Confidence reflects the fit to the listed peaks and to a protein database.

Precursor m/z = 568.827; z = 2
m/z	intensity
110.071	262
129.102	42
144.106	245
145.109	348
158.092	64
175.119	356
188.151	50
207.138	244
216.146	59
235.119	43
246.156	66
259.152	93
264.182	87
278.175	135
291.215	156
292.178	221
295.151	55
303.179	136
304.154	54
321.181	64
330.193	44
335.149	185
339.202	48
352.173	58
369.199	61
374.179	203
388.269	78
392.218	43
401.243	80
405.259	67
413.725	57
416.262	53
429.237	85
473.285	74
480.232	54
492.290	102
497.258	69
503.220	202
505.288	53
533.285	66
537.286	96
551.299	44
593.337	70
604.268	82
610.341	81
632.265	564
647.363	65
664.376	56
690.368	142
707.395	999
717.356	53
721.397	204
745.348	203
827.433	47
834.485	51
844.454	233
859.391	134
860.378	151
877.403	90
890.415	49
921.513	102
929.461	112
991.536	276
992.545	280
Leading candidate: [+144.1021]-ASIGATSNK[+144.1021], probability 90%
Mods: an iTRAQ 4-plex tag on the N-terminus and an iTRAQ 4-plex tag on K9
Calculated mass: 1135.6441 Da
Explained intensity: 19%
Bonds covered: 8 of 8
Protein: Citramalyl-CoA lyase, mitochondrial (Clybl, Q8R4N0)
Location: 207-215
Taxon: Mus musculus
Order not fixed by the main ion series: none
What each peak is: 145.11 [intact tag]; 188.15 [a1]; 216.15 [b1]; 291.22 [y1]; 303.18 [b2]; 388.27 [a3]; 405.26 [y2]; 416.26 [b3]; 473.29 [b4]; 492.29 [y3]; 593.34 [y4]; 664.38 [y5]; 721.40 [y6]; 834.49 [y7]; 921.51 [y8]

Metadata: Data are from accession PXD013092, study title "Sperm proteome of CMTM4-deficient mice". The sample comes from Mus musculus. The sample: material: sperm; itraq mix: Cmtm4 knockout and wild type. For digestion, trypsin was used. Instrument: Q Exactive.